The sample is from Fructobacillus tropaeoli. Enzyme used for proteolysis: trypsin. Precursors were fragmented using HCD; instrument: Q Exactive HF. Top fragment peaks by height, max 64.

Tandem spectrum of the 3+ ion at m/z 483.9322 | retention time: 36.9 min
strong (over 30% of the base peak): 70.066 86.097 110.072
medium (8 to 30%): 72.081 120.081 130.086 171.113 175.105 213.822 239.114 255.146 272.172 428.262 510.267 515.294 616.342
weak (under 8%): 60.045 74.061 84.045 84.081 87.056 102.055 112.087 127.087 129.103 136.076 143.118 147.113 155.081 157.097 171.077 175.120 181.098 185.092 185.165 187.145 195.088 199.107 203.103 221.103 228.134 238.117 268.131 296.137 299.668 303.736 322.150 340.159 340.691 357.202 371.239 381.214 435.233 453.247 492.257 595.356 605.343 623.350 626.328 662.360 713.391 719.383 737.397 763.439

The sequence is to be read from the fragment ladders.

With a charge of 3+, the precursor at m/z 483.9322 amounts to 1448.775 Da as a neutral molecule.

y-ion ladder, read starting at the C-terminus, from H2O plus a proton (19.018):
y1 175.120: +156.102 = R
y2 272.172: +97.052 = P
y3 371.239: +99.067 = V
y4 428.262: +57.023 = G
y5 515.294: +87.032 = S
y6 616.342: +101.048 = T
y7 713.391: +97.049 = P
Interval from the last y ion to the full peptide (MH+): 736.39 = a gap of unknown composition

b series, N-terminal end first, starting from the mass of a proton (1.007):
b2 239.114: +238.107 = a gap (could be H + T, in either order)
b3 340.159: +101.045 = T
b4 453.247: +113.088 = L/I
b5 510.267: +57.020 = G
b6 623.350: +113.083 = L/I
b(n) 737.397: +114.047 = possibly N, or G + G

That gives (238.107 Da)TLGL(114.047 Da)PTSGVPR; these steps do not settle the rest. L is written for L/I.

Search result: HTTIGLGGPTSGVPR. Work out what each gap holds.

238.107 Da is HT, whose residues add up to 238.107.
114.047 Da is GG, whose residues add up to 114.043.
The whole peptide comes to 1448.774 Da, against 1448.775 measured.

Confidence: 99%
Labelled peaks: 60.045 is imm. S, 70.066 is imm. P, 72.081 is imm. V, 74.061 is imm. T, 86.097 is imm. L/I, 110.072 is imm. H, 112.087 is imm. R-NH3, 127.087 is int GP-CO, 129.103 is int GV-CO, 143.118 is int IG-CO, 155.081 is int GP, 157.097 is int GV, 171.113 is int IG, 175.120 is y1, 181.098 is int PT-H2O, 185.092 is int TT-H2O, 199.107 is int PT, 203.103 is int TT, 221.103 is b2-H2O, 228.134 is int GLG, 239.114 is b2, 255.146 is y2-NH3, 272.172 is y2, 299.668 is y6-H2O 2+, 322.150 is b3-H2O, 340.159 is b3, 340.691 is b7 2+, 357.202 is y7 2+, 371.239 is y3, 428.262 is y4, 435.233 is b4-H2O, 453.247 is b4, 492.257 is b5-H2O, 510.267 is b5, 515.294 is y5, 595.356 is a6, 605.343 is b6-H2O, 616.342 is y6, 623.350 is b6, 662.360 is b7-H2O, 713.391 is y7, 719.383 is b8-H2O, 737.397 is b8